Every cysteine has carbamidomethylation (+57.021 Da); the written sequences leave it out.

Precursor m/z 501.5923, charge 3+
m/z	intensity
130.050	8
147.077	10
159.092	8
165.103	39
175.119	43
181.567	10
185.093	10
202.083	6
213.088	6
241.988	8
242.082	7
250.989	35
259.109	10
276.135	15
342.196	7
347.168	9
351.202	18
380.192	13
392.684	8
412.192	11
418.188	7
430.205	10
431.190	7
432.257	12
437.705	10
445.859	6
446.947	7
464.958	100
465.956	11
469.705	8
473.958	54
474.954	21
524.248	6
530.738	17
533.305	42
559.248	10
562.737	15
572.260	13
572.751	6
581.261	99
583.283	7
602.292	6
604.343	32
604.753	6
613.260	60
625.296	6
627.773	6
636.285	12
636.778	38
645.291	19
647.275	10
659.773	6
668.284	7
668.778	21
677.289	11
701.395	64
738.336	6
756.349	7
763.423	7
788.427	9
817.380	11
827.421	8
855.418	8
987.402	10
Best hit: QTNSK[+42.0106]NSPATSK[+42.0106]R (0.90)
Elemental formula: C60H103N21O24; Bond coverage: 7 of 12; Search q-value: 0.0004; Protein's organism: Saccharomyces cerevisiae
Assignments: 175.119 y1; 432.257 y3; 533.305 y4; 604.343 y5; 701.395 y6; 351.202 y6++; 788.427 y7; 431.190 b4; 342.196 y6-H2O++; 213.088 b2-NH3; 583.283 b5-H2O; 392.684 b7-H2O++

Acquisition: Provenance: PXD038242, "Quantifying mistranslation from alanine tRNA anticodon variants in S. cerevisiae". This one is from Saccharomyces cerevisiae. The sample: material: cells; medium: medium lacking leucine and uracil. Proteolytic enzyme: trypsin. Instrument: Orbitrap Eclipse, HCD.